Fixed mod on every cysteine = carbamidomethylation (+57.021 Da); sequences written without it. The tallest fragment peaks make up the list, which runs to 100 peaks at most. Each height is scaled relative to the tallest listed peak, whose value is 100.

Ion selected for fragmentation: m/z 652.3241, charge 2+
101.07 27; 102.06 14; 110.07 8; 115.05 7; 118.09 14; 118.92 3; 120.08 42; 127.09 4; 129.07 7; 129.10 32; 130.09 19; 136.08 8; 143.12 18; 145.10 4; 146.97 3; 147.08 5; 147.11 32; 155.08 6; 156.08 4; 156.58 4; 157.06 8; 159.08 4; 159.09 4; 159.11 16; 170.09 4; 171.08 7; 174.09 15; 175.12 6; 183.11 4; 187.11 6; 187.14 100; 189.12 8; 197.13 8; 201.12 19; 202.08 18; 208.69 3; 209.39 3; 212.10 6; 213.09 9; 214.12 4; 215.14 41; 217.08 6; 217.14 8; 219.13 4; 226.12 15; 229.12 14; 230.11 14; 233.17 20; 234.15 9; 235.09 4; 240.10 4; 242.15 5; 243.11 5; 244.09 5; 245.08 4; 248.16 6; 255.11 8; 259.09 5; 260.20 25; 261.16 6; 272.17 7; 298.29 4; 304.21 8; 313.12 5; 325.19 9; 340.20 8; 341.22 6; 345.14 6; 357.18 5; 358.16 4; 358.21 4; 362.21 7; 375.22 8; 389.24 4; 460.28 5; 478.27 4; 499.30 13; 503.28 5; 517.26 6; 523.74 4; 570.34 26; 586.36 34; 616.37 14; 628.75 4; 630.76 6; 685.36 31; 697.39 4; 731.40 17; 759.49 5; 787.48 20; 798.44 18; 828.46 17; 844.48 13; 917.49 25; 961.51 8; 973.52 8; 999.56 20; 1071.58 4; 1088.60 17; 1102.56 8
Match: NSEELDIQDLK - 99%
Modified residues: none; Elemental formula: C54H90N14O23; Bond coverage: 9 of 10; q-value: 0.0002; Protein: Apolipoprotein B-100 (APOB, P04114); Precursor neutral mass: 1302.634 Da; Specificity: one end was not made by the enzyme; Order taken from the database: N1-S2
Explained peaks: 101.07: imm Q | 102.06: imm E | 129.10: y1-H2O | 130.09: y1-NH3 | 147.11: y1 | 174.09: a2 | 202.08: b2 | 260.20: y2 | 313.12: b3-H2O | 375.22: y3 | 503.28: y4 | 616.37: y5 | 731.40: y6 | 844.48: y7 | 973.52: y8 | 1102.56: y9

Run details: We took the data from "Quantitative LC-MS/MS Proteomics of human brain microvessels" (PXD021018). The sample comes from Homo sapiens. The sample: material: brain microvessels; extract: tryptic peptides (FASP). Proteins were digested with trypsin. How were the spectra acquired? On Q Exactive HF, using HCD.